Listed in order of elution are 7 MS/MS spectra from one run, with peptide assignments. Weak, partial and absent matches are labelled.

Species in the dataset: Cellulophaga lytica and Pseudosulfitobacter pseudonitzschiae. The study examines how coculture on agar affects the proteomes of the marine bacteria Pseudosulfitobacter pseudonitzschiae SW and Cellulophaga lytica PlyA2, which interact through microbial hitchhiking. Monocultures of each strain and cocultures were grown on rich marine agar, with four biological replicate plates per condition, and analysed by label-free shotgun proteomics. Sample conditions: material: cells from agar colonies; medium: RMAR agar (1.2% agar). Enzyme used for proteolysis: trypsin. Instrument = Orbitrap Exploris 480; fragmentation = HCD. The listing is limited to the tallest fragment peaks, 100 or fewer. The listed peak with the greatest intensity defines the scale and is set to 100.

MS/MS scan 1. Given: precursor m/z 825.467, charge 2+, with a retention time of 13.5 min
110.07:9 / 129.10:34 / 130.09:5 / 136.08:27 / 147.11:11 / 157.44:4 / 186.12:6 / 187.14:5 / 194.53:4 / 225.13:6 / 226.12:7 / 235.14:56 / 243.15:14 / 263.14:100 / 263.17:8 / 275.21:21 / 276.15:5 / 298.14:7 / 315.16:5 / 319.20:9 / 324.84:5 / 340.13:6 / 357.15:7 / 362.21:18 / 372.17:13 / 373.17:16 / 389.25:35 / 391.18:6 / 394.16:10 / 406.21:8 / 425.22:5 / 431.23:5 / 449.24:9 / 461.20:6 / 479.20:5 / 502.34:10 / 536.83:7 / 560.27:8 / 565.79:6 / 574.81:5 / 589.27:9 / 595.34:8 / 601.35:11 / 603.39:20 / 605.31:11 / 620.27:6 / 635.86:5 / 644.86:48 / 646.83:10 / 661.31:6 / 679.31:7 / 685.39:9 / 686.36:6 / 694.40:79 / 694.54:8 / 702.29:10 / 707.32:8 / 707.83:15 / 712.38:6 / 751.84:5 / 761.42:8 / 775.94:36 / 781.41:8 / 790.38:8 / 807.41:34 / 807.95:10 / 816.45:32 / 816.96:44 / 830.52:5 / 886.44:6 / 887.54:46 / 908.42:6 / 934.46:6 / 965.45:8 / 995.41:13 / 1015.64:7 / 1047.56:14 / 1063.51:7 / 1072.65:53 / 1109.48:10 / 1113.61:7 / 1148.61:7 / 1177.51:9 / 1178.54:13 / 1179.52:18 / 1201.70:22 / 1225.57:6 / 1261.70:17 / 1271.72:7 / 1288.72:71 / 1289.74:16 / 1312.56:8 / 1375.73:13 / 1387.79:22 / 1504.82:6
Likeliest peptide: VYVSEGKGNITINKK
P(correct): 99%
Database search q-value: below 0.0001
Fragment annotation: 147.11 [y1], 275.21 [y2], 389.25 [y3], 502.34 [y4], 603.39 [y5], 830.52 [y7], 887.54 [y8], 1015.64 [y9], 1072.65 [y10], 536.83 [y10^2+], 1201.70 [y11], 601.35 [y11^2+], 1288.72 [y12], 644.86 [y12^2+], 1387.79 [y13], 694.40 [y13^2+], 775.94 [y14^2+], 263.14 [b2], 362.21 [b3], 449.24 [b4], 934.46 [b9], 1047.56 [b10], 1148.61 [b11], 574.81 [b11^2+], 1261.70 [b12], 1375.73 [b13], 129.10 [y1-H2O], 130.09 [y1-NH3], 1271.72 [y12-NH3], 635.86 [y12-H2O^2+], 685.39 [y13-H2O^2+], 431.23 [b4-H2O], 560.27 [b5-H2O], 565.79 [b11-H2O^2+], 235.14 [a2], 816.45 [parent-H2O^2+], 816.96 [parent-NH3^2+], 186.12 [GK internal], 243.15 [NK internal], 373.17 [VSEG internal], 136.08 [imm. Y]

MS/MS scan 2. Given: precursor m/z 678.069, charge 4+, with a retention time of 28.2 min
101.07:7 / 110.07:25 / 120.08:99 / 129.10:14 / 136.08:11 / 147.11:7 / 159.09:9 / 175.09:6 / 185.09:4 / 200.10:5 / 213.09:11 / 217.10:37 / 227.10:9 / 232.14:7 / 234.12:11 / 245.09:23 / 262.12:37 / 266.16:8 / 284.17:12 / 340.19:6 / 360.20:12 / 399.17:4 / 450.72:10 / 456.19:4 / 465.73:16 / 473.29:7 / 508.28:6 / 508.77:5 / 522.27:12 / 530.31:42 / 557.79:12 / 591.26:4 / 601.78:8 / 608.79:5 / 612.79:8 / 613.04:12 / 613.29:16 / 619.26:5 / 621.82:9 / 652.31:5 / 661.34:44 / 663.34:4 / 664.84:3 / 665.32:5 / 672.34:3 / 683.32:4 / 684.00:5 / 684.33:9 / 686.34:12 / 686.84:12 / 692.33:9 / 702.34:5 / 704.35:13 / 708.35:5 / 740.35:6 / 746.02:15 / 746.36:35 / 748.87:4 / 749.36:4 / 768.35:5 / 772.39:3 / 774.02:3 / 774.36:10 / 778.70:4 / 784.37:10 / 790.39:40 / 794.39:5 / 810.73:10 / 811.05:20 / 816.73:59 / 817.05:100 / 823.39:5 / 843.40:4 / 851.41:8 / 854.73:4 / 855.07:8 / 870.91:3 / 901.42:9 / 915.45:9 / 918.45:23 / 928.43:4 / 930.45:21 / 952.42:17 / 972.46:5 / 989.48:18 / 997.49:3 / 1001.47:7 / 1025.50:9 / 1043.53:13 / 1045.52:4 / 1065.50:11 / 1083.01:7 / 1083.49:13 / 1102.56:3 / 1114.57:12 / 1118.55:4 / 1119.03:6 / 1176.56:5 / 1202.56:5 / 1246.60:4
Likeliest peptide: FNPDWGYKNGQVTHIEDNFYHK
P(correct): 99%
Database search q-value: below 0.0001
Fragment annotation: 147.11 [y1], 284.17 [y2], 708.35 [y5], 823.39 [y6], 952.42 [y7], 1065.50 [y8], 1202.56 [y9], 601.78 [y9^2+], 652.31 [y10^2+], 794.39 [y13^2+], 851.41 [y14^2+], 915.45 [y15^2+], 1025.50 [y17^2+], 684.00 [y17^3+], 1118.55 [y18^2+], 746.02 [y18^3+], 784.37 [y19^3+], 816.73 [y20^3+], 612.79 [y20^4+], 854.73 [y21^3+], 262.12 [b2], 1001.47 [b17^2+], 129.10 [y1-H2O], 245.09 [b2-NH3], 456.19 [b4-H2O], 870.91 [b15-NH3^2+], 234.12 [a2], 399.17 [PDW internal], 619.26 [PDWGY internal], 101.07 [imm. Q], 110.07 [imm. H], 120.08 [imm. F], 136.08 [imm. Y], 159.09 [imm. W], 613.04 [y20^4+ isotope], 613.29 [y20^4+ 2nd isotope], 684.33 [y17^3+ isotope], 746.36 [y18^3+ isotope], 817.05 [y20^3+ isotope], 855.07 [y21^3+ isotope]
Likely interfering peptide: KHFQYPEIAQEMGIQGR (3+, m/z 678.01): 232.14 [y2], 266.16 [b2], 360.20 [y3], 473.29 [y4], 530.31 [y5], 661.34 [y6], 704.35 [b5], 790.39 [y7], 918.45 [y8], 930.45 [b7], 989.48 [y9], 1043.53 [b8], 1102.56 [y10], 1114.57 [b9]

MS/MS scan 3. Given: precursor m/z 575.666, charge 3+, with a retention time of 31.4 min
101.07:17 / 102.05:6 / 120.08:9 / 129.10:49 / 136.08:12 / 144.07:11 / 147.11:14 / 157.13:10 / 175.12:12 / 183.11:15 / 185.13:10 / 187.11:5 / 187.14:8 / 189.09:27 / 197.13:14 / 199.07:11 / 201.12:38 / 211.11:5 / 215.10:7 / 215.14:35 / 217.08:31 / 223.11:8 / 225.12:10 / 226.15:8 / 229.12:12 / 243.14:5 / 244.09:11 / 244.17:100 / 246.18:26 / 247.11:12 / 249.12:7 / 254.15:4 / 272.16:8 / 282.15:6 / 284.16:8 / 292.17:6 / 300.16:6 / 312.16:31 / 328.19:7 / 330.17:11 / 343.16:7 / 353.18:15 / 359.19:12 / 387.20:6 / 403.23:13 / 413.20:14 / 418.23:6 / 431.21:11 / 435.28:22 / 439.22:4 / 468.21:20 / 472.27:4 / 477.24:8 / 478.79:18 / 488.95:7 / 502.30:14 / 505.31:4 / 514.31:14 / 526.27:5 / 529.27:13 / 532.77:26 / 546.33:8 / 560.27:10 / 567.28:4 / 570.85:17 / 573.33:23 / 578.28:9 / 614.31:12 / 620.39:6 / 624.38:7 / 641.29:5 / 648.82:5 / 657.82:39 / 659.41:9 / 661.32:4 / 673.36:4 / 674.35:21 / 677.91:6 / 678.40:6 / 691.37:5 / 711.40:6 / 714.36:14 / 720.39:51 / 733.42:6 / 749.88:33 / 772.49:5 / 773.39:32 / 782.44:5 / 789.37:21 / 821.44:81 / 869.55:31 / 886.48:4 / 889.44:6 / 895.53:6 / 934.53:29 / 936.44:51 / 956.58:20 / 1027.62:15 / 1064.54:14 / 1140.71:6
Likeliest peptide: ELQDVLASPIIKGDVK
P(correct): 99%
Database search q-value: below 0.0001
Fragment annotation: 147.11 [y1], 246.18 [y2], 418.23 [y4], 546.33 [y5], 659.41 [y6], 772.49 [y7], 869.55 [y8], 435.28 [y8^2+], 956.58 [y9], 478.79 [y9^2+], 1027.62 [y10], 514.31 [y10^2+], 570.85 [y11^2+], 620.39 [y12^2+], 677.91 [y13^2+], 243.14 [b2], 129.10 [y1-H2O], 505.31 [y10-H2O^2+], 733.42 [y14-NH3^2+], 225.12 [b2-H2O], 353.18 [b3-H2O], 468.21 [b4-H2O], 567.28 [b5-H2O], 102.05 [a1], 215.14 [a2], 254.15 [LAS-H2O internal], 272.16 [LAS internal], 328.19 [DVL internal], 343.16 [QDV internal], 624.38 [PIIKGD internal], 101.07 [imm. Q], 678.40 [y13^2+ isotope]

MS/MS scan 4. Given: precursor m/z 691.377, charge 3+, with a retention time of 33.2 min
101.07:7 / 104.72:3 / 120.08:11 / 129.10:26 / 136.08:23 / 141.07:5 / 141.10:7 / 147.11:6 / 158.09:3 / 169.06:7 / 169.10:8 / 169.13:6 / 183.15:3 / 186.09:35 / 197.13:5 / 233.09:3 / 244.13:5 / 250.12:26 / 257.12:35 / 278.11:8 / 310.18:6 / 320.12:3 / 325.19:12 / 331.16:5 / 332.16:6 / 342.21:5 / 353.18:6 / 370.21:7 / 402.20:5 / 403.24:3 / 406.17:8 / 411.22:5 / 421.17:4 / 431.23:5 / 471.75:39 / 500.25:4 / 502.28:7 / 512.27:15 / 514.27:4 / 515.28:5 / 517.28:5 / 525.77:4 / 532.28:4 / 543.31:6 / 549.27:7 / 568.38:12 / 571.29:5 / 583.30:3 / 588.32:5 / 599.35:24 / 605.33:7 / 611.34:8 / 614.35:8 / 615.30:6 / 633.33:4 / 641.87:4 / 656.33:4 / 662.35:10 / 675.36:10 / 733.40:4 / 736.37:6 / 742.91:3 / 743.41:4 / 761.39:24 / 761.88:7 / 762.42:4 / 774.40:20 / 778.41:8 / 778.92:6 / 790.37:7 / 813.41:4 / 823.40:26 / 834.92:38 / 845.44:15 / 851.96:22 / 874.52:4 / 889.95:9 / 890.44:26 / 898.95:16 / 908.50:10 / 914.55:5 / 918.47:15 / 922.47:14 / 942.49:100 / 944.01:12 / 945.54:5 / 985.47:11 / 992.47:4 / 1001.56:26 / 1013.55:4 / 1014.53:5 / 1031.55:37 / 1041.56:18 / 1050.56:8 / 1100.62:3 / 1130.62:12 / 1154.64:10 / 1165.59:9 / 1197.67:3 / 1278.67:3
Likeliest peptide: ANALFASDKIVPAYVTTYK
P(correct): 99%
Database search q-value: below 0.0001
Fragment annotation: 147.11 [y1], 310.18 [y2], 411.22 [y3], 512.27 [y4], 611.34 [y5], 774.40 [y6], 845.44 [y7], 942.49 [y8], 471.75 [y8^2+], 1041.56 [y9], 1154.64 [y10], 641.87 [y11^2+], 742.91 [y13^2+], 851.96 [y15^2+], 908.50 [y16^2+], 944.01 [y17^2+], 186.09 [b2], 257.12 [b3], 370.21 [b4], 517.28 [b5], 588.32 [b6], 790.37 [b8], 918.47 [b9], 1031.55 [b10], 1130.62 [b11], 129.10 [y1-H2O], 169.06 [b2-NH3], 353.18 [b4-NH3], 500.25 [b5-NH3], 571.29 [b6-NH3], 1013.55 [b10-H2O], 1014.53 [b10-NH3], 158.09 [a2], 342.21 [a4], 141.10 [PA-CO internal], 169.10 [PA internal], 169.13 [VP-CO internal], 197.13 [VP internal], 244.13 [DK internal], 331.16 [SDK internal], 402.20 [ASDK internal], 421.17 [FASD internal], 431.23 [VPAY internal], 532.28 [PAYVT internal], 633.33 [PAYVTT internal], 120.08 [imm. F], 136.08 [imm. Y], 743.41 [y13^2+ isotope]
Likely interfering peptide: NYQFGDALDKVSMTESLR (3+, m/z 692.01): 278.11 [b2], 406.17 [b3], 605.33 [y5], 736.37 [y6], 823.40 [y7], 922.47 [y8], 1050.56 [y9], 1165.59 [y10], 1278.67 [y11]

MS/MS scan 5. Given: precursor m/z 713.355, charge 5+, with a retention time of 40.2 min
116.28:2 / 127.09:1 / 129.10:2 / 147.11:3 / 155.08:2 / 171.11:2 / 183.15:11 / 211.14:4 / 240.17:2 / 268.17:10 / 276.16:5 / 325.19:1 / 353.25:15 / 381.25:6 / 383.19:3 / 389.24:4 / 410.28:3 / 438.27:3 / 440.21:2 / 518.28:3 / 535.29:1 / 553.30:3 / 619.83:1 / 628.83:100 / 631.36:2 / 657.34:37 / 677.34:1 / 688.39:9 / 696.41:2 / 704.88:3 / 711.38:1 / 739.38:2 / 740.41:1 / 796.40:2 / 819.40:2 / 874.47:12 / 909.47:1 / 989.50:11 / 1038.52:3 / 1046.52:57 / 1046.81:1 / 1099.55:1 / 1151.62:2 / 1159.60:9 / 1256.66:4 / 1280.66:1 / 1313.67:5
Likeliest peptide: VWSQRVDEVIGNEINDANVAYTLHYYAASHK
P(correct): 60%
Fragment annotation: 147.11 [y1], 677.34 [y11^2+], 819.40 [y14^2+], 657.34 [b5], 1099.55 [b9], 129.10 [y1-H2O], 739.38 [b6-NH3]
Likely interfering peptide: LGPIGDWGLEIEK (2+, m/z 713.88): 171.11 [b2], 268.17 [b3], 276.16 [y2], 381.25 [b4], 389.24 [y3], 438.27 [b5], 518.28 [y4], 553.30 [b6], 631.36 [y5], 688.39 [y6], 796.40 [b8], 874.47 [y7], 989.50 [y8], 1038.52 [b10], 1046.52 [y9], 1159.60 [y10], 1313.67 [y12]

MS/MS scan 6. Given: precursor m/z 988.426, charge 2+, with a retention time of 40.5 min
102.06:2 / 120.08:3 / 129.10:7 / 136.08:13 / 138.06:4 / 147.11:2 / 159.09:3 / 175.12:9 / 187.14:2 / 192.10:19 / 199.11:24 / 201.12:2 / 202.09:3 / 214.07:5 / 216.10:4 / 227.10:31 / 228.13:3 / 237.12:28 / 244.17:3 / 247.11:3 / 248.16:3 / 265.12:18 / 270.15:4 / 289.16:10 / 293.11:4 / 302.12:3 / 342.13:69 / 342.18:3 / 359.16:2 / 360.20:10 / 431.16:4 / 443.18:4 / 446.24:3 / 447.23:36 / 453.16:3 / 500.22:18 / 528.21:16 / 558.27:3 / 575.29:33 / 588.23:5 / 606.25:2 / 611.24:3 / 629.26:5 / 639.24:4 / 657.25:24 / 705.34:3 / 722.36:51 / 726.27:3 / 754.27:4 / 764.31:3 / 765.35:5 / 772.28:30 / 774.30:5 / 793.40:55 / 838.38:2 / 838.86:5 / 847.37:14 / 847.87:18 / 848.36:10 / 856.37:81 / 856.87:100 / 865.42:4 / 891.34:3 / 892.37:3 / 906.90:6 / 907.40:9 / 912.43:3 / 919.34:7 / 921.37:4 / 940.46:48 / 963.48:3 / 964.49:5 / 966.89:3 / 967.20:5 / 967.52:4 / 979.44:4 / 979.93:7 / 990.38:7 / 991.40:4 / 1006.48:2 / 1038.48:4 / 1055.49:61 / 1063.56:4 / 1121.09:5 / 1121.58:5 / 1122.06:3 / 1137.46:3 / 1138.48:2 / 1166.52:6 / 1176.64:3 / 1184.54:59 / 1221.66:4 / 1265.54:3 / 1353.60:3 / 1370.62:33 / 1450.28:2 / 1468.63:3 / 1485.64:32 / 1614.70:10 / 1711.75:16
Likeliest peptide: YTPEDWEDFAFQSANR
P(correct): 99%
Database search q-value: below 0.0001
Fragment annotation: 175.12 [y1], 289.16 [y2], 360.20 [y3], 447.23 [y4], 575.29 [y5], 722.36 [y6], 793.40 [y7], 940.46 [y8], 1055.49 [y9], 1184.54 [y10], 1370.62 [y11], 1485.64 [y12], 1711.75 [y14], 856.37 [y14^2+], 906.90 [y15^2+], 265.12 [b2], 921.37 [b7], 558.27 [y5-NH3], 1166.52 [y10-H2O], 1353.60 [y11-NH3], 1468.63 [y12-NH3], 847.37 [y14-H2O^2+], 847.87 [y14-NH3^2+], 247.11 [b2-H2O], 588.23 [b5-H2O], 774.30 [b6-H2O], 237.12 [a2], 199.11 [TP internal], 216.10 [QS internal], 227.10 [PE internal], 302.12 [DW internal], 342.13 [PED internal], 431.16 [EDW internal], 443.18 [TPED internal], 528.21 [PEDW internal], 657.25 [PEDWE internal], 772.28 [PEDWED internal], 102.06 [imm. E], 120.08 [imm. F], 136.08 [imm. Y], 159.09 [imm. W], 856.87 [y14^2+ isotope], 907.40 [y15^2+ isotope]

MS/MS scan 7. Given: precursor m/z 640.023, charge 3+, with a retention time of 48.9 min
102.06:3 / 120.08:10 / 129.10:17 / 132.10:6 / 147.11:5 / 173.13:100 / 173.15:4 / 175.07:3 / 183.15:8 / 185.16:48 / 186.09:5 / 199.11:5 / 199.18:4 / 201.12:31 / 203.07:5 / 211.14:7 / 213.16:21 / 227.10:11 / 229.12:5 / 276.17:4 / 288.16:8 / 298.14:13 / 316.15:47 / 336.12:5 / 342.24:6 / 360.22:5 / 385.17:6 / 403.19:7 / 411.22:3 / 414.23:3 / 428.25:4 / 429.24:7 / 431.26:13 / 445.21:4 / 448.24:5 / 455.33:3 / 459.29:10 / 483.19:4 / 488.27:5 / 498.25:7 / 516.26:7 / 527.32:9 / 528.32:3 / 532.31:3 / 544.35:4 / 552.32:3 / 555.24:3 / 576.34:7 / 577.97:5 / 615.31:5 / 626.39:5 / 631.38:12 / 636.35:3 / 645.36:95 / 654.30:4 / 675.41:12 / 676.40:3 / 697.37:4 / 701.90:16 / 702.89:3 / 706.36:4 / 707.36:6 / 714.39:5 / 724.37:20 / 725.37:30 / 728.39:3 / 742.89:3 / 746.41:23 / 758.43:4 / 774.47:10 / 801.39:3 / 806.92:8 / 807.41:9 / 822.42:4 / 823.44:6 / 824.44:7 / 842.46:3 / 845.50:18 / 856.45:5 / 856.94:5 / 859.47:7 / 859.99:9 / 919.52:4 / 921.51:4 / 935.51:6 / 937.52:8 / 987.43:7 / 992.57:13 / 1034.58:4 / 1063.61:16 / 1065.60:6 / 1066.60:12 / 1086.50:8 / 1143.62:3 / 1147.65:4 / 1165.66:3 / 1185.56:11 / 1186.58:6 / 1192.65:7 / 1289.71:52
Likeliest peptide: SLSDLLPEAFAVVKETAK
P(correct): 99%
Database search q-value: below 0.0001
Fragment annotation: 147.11 [y1], 448.24 [y4], 576.34 [y5], 675.41 [y6], 774.47 [y7], 845.50 [y8], 992.57 [y9], 1063.61 [y10], 532.31 [y10^2+], 1192.65 [y11], 1289.71 [y12], 645.36 [y12^2+], 701.90 [y13^2+], 758.43 [y14^2+], 859.47 [y16^2+], 201.12 [b2], 288.16 [b3], 403.19 [b4], 129.10 [y1-H2O], 488.27 [y9-NH3^2+], 636.35 [y12-H2O^2+], 385.17 [b4-H2O], 498.25 [b5-H2O], 173.13 [a2], 175.07 [SD-CO internal], 183.15 [LP-CO internal], 199.11 [PE-CO internal], 203.07 [SD internal], 211.14 [LP internal], 227.10 [PE internal], 229.12 [DL internal], 298.14 [PEA internal], 316.15 [LSD internal], 411.22 [LPEA internal], 429.24 [LSDL internal], 615.31 [PEAFAV internal], 102.06 [imm. E], 120.08 [imm. F]
Likely interfering peptide: IVGDYFKLPLI (2+, m/z 639.38): 132.10 [y1], 213.16 [b2], 342.24 [y3], 455.33 [y4], 823.44 [b7], 1065.60 [y9]